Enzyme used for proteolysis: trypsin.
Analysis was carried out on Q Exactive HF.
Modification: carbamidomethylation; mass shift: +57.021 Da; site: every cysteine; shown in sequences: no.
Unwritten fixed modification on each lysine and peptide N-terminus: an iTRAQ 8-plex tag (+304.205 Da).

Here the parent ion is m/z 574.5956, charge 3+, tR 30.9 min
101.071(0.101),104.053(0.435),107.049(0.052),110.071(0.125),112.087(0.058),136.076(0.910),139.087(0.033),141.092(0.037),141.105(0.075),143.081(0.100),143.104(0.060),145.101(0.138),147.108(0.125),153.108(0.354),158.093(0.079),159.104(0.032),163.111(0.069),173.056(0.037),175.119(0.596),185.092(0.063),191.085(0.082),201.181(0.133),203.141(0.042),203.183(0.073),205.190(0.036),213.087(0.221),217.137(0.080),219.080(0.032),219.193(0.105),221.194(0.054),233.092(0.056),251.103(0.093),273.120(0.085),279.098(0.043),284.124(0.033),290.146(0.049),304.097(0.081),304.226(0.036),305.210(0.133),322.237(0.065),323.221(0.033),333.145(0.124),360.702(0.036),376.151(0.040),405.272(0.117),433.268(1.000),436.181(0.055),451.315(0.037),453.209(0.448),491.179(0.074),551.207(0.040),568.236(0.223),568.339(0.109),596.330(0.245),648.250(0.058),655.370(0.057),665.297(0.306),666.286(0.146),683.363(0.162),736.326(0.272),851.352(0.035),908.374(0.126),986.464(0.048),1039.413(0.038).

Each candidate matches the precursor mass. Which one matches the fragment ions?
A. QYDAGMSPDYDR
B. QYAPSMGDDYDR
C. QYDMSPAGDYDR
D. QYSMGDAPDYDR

Select D (QYSMGDAPDYDR).

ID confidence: 0.99
Labelled peaks: 101.071 is imm Q | 104.053 is imm M | 112.087 is imm R-17 | 136.076 is imm Y | 158.093 is y1-17 | 173.056 is internal GD | 175.119 is y1 | 185.092 is internal PD-28 | 191.085 is internal SM-28 | 213.087 is internal PD | 219.080 is internal SM | 233.092 is internal YS-18 | 251.103 is internal YS | 273.120 is y2-17 | 279.098 is internal DY | 284.124 is internal DAP | 290.146 is y2 | 304.097 is internal MGD | 333.145 is y5^2+ | 376.151 is y10^3+ | 405.272 is a1 | 433.268 is b1 | 436.181 is y3-17 | 453.209 is y3 | 491.179 is internal PDYD | 551.207 is y4-17 | 568.236 is y4 | 568.339 is a2 | 596.330 is b2 | 655.370 is a3 | 665.297 is y5 | 683.363 is b3 | 736.326 is y6 | 851.352 is y7 | 908.374 is y8 | 986.464 is b6 | 1039.413 is y9